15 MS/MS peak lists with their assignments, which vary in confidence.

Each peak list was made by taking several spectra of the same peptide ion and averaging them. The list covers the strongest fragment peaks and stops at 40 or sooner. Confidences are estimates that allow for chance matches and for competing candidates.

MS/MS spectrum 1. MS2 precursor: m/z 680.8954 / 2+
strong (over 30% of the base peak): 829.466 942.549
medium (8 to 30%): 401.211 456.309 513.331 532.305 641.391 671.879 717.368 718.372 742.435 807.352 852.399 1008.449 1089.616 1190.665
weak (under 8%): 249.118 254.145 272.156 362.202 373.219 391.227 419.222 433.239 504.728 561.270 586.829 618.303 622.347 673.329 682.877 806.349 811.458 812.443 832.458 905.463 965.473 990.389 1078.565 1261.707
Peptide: VATFISTQGPLVK
Estimated confidence: very high
Peak assignments:
mz,ion
249.118,int. TF
254.145,b3-H2O
272.156,b3
362.202,int. TFI
391.227,a4
401.211,b4-H2O
419.222,b4
433.239,int. ATFI
456.309,y4
513.331,y5
532.305,b5
586.829,y11-H2O 2+
622.347,y12-H2O 2+
641.391,y6
671.879,parent-H2O 2+
742.435,y7
811.458,y8-H2O
812.443,y8-NH3
829.466,y8
905.463,b9
942.549,y9
1089.616,y10
1190.665,y11
1261.707,y12

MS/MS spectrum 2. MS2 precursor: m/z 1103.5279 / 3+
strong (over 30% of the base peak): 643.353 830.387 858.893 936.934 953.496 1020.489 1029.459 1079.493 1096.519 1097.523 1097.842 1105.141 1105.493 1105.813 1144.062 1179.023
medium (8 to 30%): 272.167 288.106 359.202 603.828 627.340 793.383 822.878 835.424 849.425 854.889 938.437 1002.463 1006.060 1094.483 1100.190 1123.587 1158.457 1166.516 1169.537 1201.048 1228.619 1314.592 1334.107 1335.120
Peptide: VESLTINEDVKENEPEDDEGLPIYLYER
Estimated confidence: low
Peak assignments:
mz,ion
643.353,b6
854.889,y14 2+
953.496,y7
1097.523,parent-H2O 3+
1097.842,parent-NH3 3+
1123.587,y9
1228.619,b11

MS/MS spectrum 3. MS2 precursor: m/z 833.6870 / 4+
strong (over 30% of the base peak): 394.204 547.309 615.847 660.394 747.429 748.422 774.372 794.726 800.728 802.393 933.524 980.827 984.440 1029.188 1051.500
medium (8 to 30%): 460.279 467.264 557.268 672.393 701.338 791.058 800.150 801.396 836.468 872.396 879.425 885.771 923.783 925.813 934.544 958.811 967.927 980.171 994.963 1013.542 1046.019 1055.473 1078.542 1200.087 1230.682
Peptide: VFFYPYAHTADHFAAHLLPSLVSSLSATLR
Estimated confidence: high
Peak assignments:
mz,ion
394.204,b3
460.279,y4
467.264,y9 2+
547.309,y5
557.268,b4
615.847,y12 2+
660.394,y6
672.393,y13 2+
701.338,b18 3+
747.429,y7
748.422,y7 isotope
925.813,y26 3+
933.524,y9
980.171,y27 3+
994.963,b17 2+
1029.188,y28 3+
1051.500,b18 2+
1200.087,b21 2+
1230.682,y12

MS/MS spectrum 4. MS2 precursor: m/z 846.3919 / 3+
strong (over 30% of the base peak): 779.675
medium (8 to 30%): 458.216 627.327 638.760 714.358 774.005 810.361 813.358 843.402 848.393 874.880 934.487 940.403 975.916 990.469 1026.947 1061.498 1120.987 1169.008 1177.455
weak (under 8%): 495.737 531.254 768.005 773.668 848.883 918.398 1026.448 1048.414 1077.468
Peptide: VTPSTTAMESGADEVAFESPAHFR
Estimated confidence: high
Peak assignments:
mz,ion
458.216,int. PSTTA
495.737,y8 2+
531.254,y9 2+
627.327,y5
714.358,y6
779.675,y22 3+
810.361,y15 2+
813.358,y23 3+
843.402,y7
874.880,y16 2+
918.398,b9
940.403,y17 2+
975.916,y18 2+
990.469,y8
1026.448,y19 2+
1026.947,y19 2+ isotope
1061.498,y9
1169.008,y22 2+

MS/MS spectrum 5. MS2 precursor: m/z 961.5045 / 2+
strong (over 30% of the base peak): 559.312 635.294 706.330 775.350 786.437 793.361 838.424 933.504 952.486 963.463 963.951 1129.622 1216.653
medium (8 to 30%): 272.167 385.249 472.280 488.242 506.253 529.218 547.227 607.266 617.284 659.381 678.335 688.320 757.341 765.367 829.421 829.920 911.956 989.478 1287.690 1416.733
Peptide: VFTGTEASPVFQVSSIPR
Estimated confidence: very high
Peak assignments:
mz,ion
272.167,y2
385.249,y3
472.280,y4
488.242,b5-H2O
506.253,b5
559.312,y5
617.284,b6-H2O
635.294,b6
678.335,a7
688.320,b7-H2O
706.330,b7
765.367,a8
775.350,b8-H2O
786.437,y7
793.361,b8
829.421,y16-H2O 2+
829.920,y16-NH3 2+
838.424,y16 2+
911.956,y17 2+
933.504,y8
952.486,parent-H2O 2+
989.478,b10
1129.622,y10
1216.653,y11
1287.690,y12
1416.733,y13

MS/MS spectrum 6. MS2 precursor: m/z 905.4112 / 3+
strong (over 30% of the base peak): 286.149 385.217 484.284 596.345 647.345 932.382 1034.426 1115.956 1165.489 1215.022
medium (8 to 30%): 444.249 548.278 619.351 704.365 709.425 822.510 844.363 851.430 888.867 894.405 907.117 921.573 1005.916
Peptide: VWVVYGFSGEELDDVHC(+57.02)YDPATR
Estimated confidence: high
Peak assignments:
mz,ion
286.149,b2
385.217,b3
444.249,y4
484.284,b4
548.278,int. WVVY
619.351,a5
647.345,b5
704.365,b6
851.430,b7
888.867,y15 2+
932.382,y16 2+
1005.916,y17 2+
1034.426,y18 2+
1115.956,y19 2+
1165.489,y20 2+
1215.022,y21 2+

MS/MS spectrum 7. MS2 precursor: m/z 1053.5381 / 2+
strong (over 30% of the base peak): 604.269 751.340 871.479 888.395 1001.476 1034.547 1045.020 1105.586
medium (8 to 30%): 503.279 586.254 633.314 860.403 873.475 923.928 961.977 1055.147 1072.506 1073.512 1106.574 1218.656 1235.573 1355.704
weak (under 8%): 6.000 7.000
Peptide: VSSC(+57.02)GLFHIAYPSALDQLK
Estimated confidence: high
Peak assignments:
mz,ion
503.279,y4
586.254,b6-H2O
604.269,b6
751.340,b7
860.403,a8
871.479,y8
888.395,b8
923.928,b17 2+
1001.476,b9
1034.547,y9
1045.020,parent-NH3 2+
1072.506,b10
1105.586,y10
1106.574,y10 isotope
1218.656,y11
1235.573,b11
1355.704,y12

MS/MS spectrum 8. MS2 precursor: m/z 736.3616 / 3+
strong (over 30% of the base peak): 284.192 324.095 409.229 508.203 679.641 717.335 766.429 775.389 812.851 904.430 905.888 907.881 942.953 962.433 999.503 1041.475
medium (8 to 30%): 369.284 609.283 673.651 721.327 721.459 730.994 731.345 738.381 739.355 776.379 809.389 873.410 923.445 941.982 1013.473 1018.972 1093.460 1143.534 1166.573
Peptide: VAILWHEMWHEALEEASR
Estimated confidence: high
Peak assignments:
mz,ion
284.192,b3
679.641,y16 3+
775.389,y7
812.851,y13 2+
873.410,b14 2+
904.430,y8
905.888,y14 2+
962.433,y15 2+
1018.972,y16 2+
1041.475,y9
1166.573,b9

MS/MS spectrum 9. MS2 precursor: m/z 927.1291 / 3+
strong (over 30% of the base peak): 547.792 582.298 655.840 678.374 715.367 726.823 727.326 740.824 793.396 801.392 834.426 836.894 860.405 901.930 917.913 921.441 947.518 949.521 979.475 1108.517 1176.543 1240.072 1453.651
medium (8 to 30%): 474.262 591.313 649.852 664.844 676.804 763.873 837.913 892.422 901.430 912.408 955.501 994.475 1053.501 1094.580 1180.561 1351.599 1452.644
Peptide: VPQHATSLIFSFTNGAEWDGPYTLK
Estimated confidence: high
Peak assignments:
mz,ion
474.262,b9 2+
547.792,b10 2+
582.298,b11-H2O 2+
591.313,b11 2+
655.840,b12-H2O 2+
664.844,b12 2+
678.374,y6
715.367,b13 2+
763.873,b14-NH3 2+
793.396,y7
834.426,b8
892.422,b17-NH3 2+
921.441,parent-NH3 3+
947.518,b9
979.475,y8
1094.580,b10
1108.517,y9

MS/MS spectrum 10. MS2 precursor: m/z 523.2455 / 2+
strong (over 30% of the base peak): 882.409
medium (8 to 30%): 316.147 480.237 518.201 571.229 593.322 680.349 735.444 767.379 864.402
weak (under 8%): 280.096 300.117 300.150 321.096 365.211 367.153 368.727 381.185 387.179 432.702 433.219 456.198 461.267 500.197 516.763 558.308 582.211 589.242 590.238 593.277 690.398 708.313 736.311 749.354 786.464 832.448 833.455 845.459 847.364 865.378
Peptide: YN(+0.98)SSLDAFK
Estimated confidence: very high
Peak assignments:
mz,ion
300.150,int. LDA
316.147,int. SLD
365.211,y3
387.179,int. SLDA
432.702,y8-H2O 2+
480.237,y4
593.322,y5
680.349,y6
767.379,y7
864.402,y8-H2O
865.378,y8-NH3
882.409,y8

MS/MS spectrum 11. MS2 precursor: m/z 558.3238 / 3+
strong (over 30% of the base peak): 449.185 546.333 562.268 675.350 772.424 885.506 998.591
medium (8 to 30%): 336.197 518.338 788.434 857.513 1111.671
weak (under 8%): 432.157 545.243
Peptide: VVHPIPEILILGC(+57.02)GR
Estimated confidence: very high
Peak assignments:
mz,ion
336.197,b3
432.157,y4-NH3
449.185,y4
518.338,a5
545.243,y5-NH3
546.333,b5
562.268,y5
675.350,y6
772.424,b7
788.434,y7
857.513,a8
885.506,b8
998.591,b9
1111.671,b10

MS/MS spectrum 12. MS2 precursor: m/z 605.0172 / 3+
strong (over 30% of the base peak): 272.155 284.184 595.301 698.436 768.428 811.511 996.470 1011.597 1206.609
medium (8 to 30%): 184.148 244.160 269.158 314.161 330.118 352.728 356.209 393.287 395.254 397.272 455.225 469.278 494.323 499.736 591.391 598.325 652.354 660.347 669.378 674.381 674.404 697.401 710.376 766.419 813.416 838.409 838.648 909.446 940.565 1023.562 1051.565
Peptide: VALLPIPLGTADFLVHH
Estimated confidence: high
Protein match: Photosystem I P700 chlorophyll a apoprotein A1 (psaA, P04966)
Peak assignments:
mz,ion
272.155,int. LGT
395.254,int. ALLP
397.272,b4
494.323,b5
652.354,y5
660.347,y12 2+
838.409,y7
996.470,y9
1206.609,y11

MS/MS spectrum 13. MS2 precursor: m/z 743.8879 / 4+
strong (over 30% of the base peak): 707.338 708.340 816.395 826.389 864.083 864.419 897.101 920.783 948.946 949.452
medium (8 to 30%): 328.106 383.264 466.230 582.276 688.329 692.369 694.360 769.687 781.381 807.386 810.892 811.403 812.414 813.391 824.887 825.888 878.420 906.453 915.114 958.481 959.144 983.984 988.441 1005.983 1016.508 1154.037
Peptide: VLAVIGIC(+57.02)HLPSSPDLDHVAADFIDAAR
Estimated confidence: high
Peak assignments:
mz,ion
383.264,b4
466.230,y9-H2O 2+
692.369,y6
707.338,y13 2+
769.687,y21 3+
807.386,y7
813.391,y15 2+
826.389,y23 3+
864.083,y24 3+
864.419,y24 3+ isotope
878.420,y8
897.101,y25 3+
920.783,y26 3+
948.946,y18 2+
949.452,y9
958.481,y27 3+
1154.037,y21 2+

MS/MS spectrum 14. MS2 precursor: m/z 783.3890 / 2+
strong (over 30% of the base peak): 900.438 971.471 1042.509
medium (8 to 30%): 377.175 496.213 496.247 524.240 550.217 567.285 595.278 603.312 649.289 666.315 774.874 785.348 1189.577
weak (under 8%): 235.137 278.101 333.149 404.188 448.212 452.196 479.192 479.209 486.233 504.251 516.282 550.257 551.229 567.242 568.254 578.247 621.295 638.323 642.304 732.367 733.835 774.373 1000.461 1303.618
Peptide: VYNFAAPAESNLNR
Estimated confidence: very high
Peak assignments:
mz,ion
235.137,a2
333.149,int. NFA
377.175,b3
404.188,int. NFAA
486.233,y9 2+
496.213,int. YNFA
496.247,a4
516.282,y4
524.240,b4
567.285,a5
578.247,b5-NH3
595.278,b5
603.312,y5
638.323,a6
649.289,b6-NH3
666.315,b6
733.835,y13 2+
774.373,parent-H2O 2+
774.874,parent-NH3 2+
900.438,y8
971.471,y9
1042.509,y10
1189.577,y11
1303.618,y12

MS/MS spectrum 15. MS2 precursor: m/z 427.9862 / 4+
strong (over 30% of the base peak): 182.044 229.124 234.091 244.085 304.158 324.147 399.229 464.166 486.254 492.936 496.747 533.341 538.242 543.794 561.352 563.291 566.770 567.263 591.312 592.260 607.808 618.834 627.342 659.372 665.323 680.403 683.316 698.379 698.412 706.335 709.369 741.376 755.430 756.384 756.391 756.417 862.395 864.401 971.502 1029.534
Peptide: VDQLKPGTN(+0.98)GHTLTVK
Estimated confidence: high
Peak assignments:
mz,ion
486.254,y9 2+
561.352,y5
563.291,y11 2+
627.342,y12 2+
680.403,y6-H2O
698.412,y6
755.430,y7
971.502,y9

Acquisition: Taxonomy: Zea mays. Method used for fragmentation: CID.